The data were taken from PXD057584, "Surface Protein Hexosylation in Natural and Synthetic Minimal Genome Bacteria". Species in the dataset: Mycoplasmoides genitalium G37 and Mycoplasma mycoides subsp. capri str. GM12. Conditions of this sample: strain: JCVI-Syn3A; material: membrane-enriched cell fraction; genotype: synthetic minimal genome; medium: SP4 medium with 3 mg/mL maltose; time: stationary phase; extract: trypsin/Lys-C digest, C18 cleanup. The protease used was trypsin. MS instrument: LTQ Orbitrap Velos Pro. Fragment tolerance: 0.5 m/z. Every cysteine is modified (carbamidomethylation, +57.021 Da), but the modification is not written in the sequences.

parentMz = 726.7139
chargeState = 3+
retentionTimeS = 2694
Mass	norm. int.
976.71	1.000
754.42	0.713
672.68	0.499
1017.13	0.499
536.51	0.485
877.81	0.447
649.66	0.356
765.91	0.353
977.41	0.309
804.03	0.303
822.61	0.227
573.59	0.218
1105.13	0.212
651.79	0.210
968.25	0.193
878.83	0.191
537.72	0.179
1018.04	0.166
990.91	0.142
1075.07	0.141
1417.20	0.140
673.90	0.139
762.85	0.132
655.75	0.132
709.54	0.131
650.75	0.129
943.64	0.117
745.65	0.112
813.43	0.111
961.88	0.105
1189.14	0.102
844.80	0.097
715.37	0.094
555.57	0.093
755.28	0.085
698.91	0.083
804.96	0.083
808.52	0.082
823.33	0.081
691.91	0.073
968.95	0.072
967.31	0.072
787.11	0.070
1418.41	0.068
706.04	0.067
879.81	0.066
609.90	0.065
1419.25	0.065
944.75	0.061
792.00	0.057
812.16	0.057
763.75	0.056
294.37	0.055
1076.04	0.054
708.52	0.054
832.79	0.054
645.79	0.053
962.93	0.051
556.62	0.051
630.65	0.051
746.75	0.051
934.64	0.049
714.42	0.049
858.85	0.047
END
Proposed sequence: LNPTFVCEINLDILNQFK (prob. 0.99)
Modified residues: only the fixed ones; Molecular formula: C99H156N24O29S; Bond coverage: 9 of 17; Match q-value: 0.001; From protein: Phenylalanine--tRNA ligase beta subunit (pheT, Q6MT18); Stretches of unproven order: L1-F5, E8-N10, N15-Q16, F17-K18
Explained peaks: 294.37: y(2); 536.51: y(4); 649.66: y(5); 762.85: y(6); 877.81: y(7); 990.91: y(8); 573.59: b(5); 672.68: b(6); 832.79: b(7); 651.79: b(11)²⁺; 967.31: y(16)-H2O²⁺; 555.57: b(5)-H2O; 745.65: y(6)-NH3 or y(12)-NH3²⁺; 650.75: y(5)+i; 763.75: y(6)+i; 878.83: y(7)+i